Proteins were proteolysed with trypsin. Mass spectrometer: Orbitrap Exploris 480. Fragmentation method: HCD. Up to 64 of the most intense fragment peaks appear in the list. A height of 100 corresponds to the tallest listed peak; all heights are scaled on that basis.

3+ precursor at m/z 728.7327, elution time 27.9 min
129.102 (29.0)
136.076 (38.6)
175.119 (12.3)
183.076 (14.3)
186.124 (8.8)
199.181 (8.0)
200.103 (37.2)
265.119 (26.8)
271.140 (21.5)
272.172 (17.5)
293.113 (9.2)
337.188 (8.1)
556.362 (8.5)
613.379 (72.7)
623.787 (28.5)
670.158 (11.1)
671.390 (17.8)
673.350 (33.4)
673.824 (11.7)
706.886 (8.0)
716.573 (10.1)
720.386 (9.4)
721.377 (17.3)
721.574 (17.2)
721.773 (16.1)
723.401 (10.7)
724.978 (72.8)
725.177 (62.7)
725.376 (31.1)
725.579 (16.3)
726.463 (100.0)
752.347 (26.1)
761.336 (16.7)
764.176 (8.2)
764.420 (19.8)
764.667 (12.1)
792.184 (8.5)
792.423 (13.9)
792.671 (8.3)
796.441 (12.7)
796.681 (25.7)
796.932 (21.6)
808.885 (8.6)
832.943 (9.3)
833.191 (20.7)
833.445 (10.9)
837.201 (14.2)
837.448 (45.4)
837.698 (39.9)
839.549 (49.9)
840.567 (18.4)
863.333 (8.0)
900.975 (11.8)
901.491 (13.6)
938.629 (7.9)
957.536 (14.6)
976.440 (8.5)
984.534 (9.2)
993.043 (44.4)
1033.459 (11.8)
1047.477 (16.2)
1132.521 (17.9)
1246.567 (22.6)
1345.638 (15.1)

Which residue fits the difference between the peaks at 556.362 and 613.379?
Peak-to-peak difference 57.017; matches glycine (G), residue mass 57.021.

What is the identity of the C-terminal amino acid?
That is lysine (K).

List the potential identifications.
1) AQALCMRDSGVNVIIGVRPGK	99%

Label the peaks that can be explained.
129.102 [y1-18]; 183.076 [b2-17]; 186.124 [y2-18]; 200.103 [b2]; 271.140 [b3]; 556.362 [y5]; 613.379 [y6]; 623.787 [b12(2+)]; 726.463 [y7]; 839.549 [y8]; 900.975 [y17(2+)]; 957.536 [y18(2+)]; 976.440 [b9]; 984.534 [y19-17(2+)]; 993.043 [y19(2+)]; 1033.459 [b10]; 1132.521 [b11]; 1246.567 [b12]; 1345.638 [b13]